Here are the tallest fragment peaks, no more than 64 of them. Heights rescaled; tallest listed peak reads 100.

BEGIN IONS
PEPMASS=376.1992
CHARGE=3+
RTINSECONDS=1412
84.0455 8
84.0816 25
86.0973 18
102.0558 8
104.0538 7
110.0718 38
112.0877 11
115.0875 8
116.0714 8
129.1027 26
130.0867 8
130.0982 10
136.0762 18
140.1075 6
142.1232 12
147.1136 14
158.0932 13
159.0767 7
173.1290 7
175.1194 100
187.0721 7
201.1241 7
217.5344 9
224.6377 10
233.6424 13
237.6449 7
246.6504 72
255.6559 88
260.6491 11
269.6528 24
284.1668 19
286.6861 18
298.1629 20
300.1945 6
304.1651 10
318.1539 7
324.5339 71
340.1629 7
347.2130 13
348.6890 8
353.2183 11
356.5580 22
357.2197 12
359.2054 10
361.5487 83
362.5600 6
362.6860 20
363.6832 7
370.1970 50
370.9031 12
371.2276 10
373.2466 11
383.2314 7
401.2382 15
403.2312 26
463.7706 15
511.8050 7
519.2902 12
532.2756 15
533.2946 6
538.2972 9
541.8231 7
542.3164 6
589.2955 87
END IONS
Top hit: EK[Trimethyl]THGEVER
Match confidence: 90%
Competing matches: none close
Chemical formula: C47H79N15O17 | Intensity explained: 40% | Bond coverage: 7 of 8 | Protein: Transitional endoplasmic reticulum ATPase (VCP, P55072) | Measured neutral mass: 1125.576 Da | Residues whose order the peaks leave open: E1-K2
Peak labels: 175.1194 is y1 | 304.1651 is y2 | 403.2312 is y3 | 532.2756 is y4 | 589.2955 is y5 | 363.6832 is y6++ | 300.1945 is b2 | 401.2382 is b3 | 201.1241 is b3++ | 538.2972 is b4 | 269.6528 is b4++ | 298.1629 is b5++ | 362.6860 is b6++ | 158.0932 is y1-NH3 | 383.2314 is b3-H2O | 260.6491 is b4-H2O++ | 102.0558 is a1 | 373.2466 is a3 | 370.1970 is prec-H2O+++ | 84.0455 is E-H2O immonium | 110.0718 is H immonium | 112.0877 is R-NH3 immonium

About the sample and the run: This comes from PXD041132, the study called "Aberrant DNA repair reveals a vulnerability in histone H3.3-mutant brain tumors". The sample derives from Homo sapiens. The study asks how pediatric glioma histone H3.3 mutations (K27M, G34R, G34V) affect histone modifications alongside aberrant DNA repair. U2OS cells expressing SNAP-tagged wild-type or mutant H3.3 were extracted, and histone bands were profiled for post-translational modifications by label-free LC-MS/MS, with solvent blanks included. Total extracts run on SDS-PAGE; histone and SNAP-H3.3 bands excised, propionylated, trypsin digested, C8 StageTip cleaned; C18 nanoLC 50-min gradient, Q Exactive HF DDA top10. Recorded for this sample: strain: U2OS; material: cells (histone gel bands from total extract). The protein sample was treated with trypsin for digestion. Instrument = Q Exactive HF; fragmentation = HCD.